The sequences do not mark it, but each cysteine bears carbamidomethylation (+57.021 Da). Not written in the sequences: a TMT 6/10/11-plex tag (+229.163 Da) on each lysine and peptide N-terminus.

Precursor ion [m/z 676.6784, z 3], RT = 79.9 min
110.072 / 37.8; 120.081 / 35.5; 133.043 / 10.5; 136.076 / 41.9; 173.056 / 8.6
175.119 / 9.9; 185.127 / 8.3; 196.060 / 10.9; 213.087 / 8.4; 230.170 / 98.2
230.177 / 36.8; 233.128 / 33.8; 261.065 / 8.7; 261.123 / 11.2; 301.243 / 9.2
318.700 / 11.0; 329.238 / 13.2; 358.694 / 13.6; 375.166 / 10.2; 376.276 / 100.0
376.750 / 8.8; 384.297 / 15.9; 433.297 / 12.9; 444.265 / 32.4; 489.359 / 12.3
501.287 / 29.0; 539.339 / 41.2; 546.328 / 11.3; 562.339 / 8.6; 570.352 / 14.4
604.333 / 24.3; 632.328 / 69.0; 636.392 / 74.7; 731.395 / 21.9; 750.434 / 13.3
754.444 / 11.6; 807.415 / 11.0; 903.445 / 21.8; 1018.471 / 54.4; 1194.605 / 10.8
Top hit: VDGMVGDDPYNPYK
Estimated confidence: very high
Could also be: none
Formula: C85[13C]8H140N18[15N]2O28S
Intensity explained: 72%
Cleavages seen: 11 of 13
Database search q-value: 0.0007
Measured neutral mass: 2027.013 Da
Annotation: {"imm Y": 136.076, "int(DG)": 173.056, "int(DP)": 213.087, "whole tag": 230.170, "int(PY-CO)": 233.128, "int(PY)": 261.123, "a1": 301.243, "y3^2": 318.700, "b1": 329.238, "int(PYN)": 375.166, "y1": 376.276, "b2": 444.265, "b3": 501.287, "y2": 539.339, "a4": 604.333, "b4": 632.328, "y3": 636.392, "b5": 731.395, "y4": 750.434, "b7": 903.445, "b8": 1018.471}

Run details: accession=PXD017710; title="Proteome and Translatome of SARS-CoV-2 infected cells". The material is from Homo sapiens. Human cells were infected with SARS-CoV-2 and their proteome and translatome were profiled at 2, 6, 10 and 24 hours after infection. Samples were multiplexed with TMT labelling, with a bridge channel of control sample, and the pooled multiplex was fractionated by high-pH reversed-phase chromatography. Sample details: run type: fraction series; material: cells; fraction: 3. For digestion, trypsin was used. Data were collected with HCD fragmentation on Q Exactive HF.